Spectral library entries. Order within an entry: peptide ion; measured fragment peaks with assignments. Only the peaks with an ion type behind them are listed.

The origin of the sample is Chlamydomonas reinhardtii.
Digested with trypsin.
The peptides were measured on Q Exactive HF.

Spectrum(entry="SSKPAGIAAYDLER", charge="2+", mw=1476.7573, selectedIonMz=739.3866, x=np.array([216.135,417.246,588.306,652.357,695.335,766.373,837.411,950.493,1007.517,1078.555,1157.590,1175.607]), y=np.array([1.0,3.2,1.5,1.8,2.1,4.5,15.6,3.4,17.4,14.6,3.9,100.0]), ion=["internal-SK","y3","y11++","y12++","y5","y6","y7","y8","y9","y10","b12-NH3","y11"])
Posterior probability: 0.99

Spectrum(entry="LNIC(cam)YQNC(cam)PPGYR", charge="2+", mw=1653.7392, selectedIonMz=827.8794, x=np.array([136.076,155.082,175.119,211.108,228.135,274.123,292.130,341.222,395.205,483.231,492.256,589.312,647.296,749.337,863.393,991.442,1154.512,1314.536]), y=np.array([1.8,1.8,5.5,1.3,11.5,1.4,1.8,2.3,1.5,11.2,4.9,42.9,3.7,15.9,17.8,32.8,100.0,72.2]), ion=["imm Y","internal-PG","y1","b2-NH3","b2","internal-IC(cam)","internal-YQ","b3","y3","b4-H2O","y4","y5","b5-NH3","y6","y7","y8","y9","y10"])
Posterior probability: 0.99

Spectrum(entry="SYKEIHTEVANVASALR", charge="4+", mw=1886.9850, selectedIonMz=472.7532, x=np.array([110.071,136.075,175.120,223.108,271.176,288.203,359.240,446.273,485.734,494.739,517.310,544.276,579.792]), y=np.array([2.1,4.0,11.3,12.6,5.7,6.4,6.8,100.0,8.8,35.6,47.9,18.5,25.8]), ion=["imm H","imm Y","y1","a2","y2-NH3","y2","y3","y4","b8-H2O++","b8++","y5","b9++","b10++"])
Posterior probability: 0.99

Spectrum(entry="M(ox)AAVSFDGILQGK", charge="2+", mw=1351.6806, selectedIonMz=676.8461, x=np.array([101.071,120.081,129.102,130.087,147.113,155.082,191.085,204.135,219.080,226.120,258.145,286.140,290.117,314.182,320.123,332.194,389.183,399.225,445.277,615.386,730.412,964.514]), y=np.array([4.0,10.3,17.5,6.7,8.8,7.3,20.2,8.2,69.3,6.4,9.7,4.4,67.5,18.9,5.6,25.6,8.3,9.0,47.4,25.3,91.8,100.0]), ion=["imm Q","imm F","y1-H2O","y1-NH3","y1","b2-CH4SO","a2","y2","b2","b3-CH4SO","internal-AVS","internal-DGI","b3","y3-H2O","internal-FDG","y3","b4","internal-DGIL","y4","y6","y7","y9"])
Posterior probability: 0.99